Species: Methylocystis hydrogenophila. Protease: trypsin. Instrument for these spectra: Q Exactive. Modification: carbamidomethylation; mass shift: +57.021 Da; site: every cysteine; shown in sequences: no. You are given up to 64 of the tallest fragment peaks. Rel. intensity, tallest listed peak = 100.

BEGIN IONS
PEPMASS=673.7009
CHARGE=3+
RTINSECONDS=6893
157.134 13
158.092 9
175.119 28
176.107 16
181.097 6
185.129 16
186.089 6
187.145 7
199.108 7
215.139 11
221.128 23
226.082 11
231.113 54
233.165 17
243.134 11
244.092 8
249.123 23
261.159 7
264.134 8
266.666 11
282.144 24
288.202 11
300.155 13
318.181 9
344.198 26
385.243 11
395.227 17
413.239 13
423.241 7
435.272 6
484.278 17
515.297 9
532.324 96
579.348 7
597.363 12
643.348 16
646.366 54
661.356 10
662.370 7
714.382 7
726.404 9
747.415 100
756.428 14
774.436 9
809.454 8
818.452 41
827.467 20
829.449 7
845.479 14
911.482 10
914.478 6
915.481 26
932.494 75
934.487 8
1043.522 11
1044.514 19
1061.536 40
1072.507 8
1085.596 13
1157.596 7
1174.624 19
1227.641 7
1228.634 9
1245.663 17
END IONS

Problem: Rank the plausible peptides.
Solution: {"FTLPTTIALENATNPFLR": "very strong"}

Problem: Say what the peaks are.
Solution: 175.119: y1; 288.202: y2; 435.272: y3; 532.324: y4; 266.666: y4^2; 646.366: y5; 747.415: y6; 818.452: y7; 932.494: y8; 1061.536: y9; 1174.624: y10; 1245.663: y11; 829.449: y15^2; 249.123: b2; 661.356: b6; 774.436: b7; 845.479: b8; 158.092: y1-17; 515.297: y4-17; 914.478: y8-18; 1043.522: y9-18; 1044.514: y9-17; 1157.596: y10-17; 1227.641: y11-18; 1228.634: y11-17; 231.113: b2-18; 344.198: b3-18; 643.348: b6-18; 756.428: b7-18; 827.467: b8-18; 221.128: a2; 157.134: IA-28 internal; 181.097: PT-18 internal; 185.129: IA internal; 186.089: NA internal; 187.145: TL-28 internal; 199.108: PT internal; 215.139: TL internal; 226.082: EN-18 internal; 233.165: FL-28 internal; 243.134: LE internal; 244.092: EN internal; 261.159: FL internal; 282.144: PTT-18 internal; 300.155: PTT internal; 413.239: TLPT internal; 484.278: PTTIA internal; 597.363: PTTIAL internal

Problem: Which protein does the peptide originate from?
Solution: Hydroxyacylglutathione hydrolase (gloB, A0A9W6GRF7, Methylocystis echinoides), residues 208 to 225; number of other genes with the same peptide: 1.

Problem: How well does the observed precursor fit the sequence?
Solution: The calculated m/z is 673.7018, so the error is -1.4 ppm.